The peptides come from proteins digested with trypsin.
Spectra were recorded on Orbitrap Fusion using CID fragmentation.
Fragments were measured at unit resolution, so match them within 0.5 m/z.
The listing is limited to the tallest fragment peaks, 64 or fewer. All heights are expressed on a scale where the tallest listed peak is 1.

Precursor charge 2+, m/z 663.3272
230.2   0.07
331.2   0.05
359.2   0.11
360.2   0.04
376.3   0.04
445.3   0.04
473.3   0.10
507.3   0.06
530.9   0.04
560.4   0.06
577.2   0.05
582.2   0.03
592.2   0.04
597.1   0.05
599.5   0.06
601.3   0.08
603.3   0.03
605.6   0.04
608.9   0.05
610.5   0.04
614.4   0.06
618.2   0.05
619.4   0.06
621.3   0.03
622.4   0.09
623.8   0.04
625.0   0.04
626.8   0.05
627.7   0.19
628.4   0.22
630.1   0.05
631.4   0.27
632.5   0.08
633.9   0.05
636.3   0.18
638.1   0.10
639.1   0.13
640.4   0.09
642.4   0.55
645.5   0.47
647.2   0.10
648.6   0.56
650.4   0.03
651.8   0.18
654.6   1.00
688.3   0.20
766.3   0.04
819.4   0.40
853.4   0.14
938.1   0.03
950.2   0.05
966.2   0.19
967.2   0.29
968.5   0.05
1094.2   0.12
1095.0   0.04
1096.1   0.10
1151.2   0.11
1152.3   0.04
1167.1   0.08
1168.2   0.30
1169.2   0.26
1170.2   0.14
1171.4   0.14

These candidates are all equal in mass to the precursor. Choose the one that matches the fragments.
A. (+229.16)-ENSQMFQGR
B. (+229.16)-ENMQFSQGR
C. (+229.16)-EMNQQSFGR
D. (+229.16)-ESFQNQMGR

A, which is (+229.16)-ENSQMFQGR. Count the b and y ions that match: 14 for A, 8 for B, 4 for C and 5 for D.

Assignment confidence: confident, 99%
Fragment assignments:
- y4+, 507.3
- y5+ +M, 638.1
- y6+ +Q, 766.3
- y7+ +S, 853.4
- y8+ +N, 967.2
- b1+ +(+229.16)-E, 359.2
- b2+ +N, 473.3
- b3+ +S, 560.4
- b4+ +Q, 688.3
- b5+ +M, 819.4
- b6+ +F, 966.2
- b7+ +Q, 1094.2
- b8+ +G, 1151.2
- a1+, 331.2
- a2+, 445.3
- p-H2O++, 654.6
- b7+ M+1, 1095.0
- b8+ M+1, 1152.3